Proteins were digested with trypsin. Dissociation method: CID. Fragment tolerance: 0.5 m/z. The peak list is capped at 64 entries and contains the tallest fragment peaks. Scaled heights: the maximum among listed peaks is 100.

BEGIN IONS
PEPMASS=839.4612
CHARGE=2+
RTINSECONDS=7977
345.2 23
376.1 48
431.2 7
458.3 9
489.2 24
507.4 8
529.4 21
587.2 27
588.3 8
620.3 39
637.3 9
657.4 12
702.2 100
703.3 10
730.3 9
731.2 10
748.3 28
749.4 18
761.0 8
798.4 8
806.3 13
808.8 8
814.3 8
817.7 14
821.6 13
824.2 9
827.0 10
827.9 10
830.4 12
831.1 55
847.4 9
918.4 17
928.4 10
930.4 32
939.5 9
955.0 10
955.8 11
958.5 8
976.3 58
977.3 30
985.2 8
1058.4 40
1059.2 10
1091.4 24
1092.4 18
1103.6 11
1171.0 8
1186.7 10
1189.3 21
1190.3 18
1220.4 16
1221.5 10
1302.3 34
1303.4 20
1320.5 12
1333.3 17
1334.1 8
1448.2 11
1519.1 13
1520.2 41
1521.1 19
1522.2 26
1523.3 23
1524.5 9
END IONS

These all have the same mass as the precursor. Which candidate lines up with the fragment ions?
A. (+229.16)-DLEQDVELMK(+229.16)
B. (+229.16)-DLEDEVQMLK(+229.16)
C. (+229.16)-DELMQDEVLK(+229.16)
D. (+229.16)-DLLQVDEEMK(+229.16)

B
b and y ions matched to peaks: 13 for A, 18 for B, 9 for C and 8 for D.

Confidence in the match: very strong, 99%
Ions assigned:
345.2,b1+
376.1,y1+
458.3,b2+
489.2,y2+
587.2,b3+
588.3,b3+ 13C
620.3,y3+
702.2,b4+
703.3,b4+ 13C
730.3,y4-H2O+
748.3,y4+
749.4,y4+ 13C
847.4,y5+
930.4,b6+
958.5,y6-H2O+
976.3,y6+
977.3,y6+ 13C
1058.4,b7+
1059.2,b7+ 13C
1091.4,y7+
1092.4,y7+ 13C
1189.3,b8+
1190.3,b8+ 13C
1220.4,y8+
1221.5,y8+ 13C
1302.3,b9+
1303.4,b9+ 13C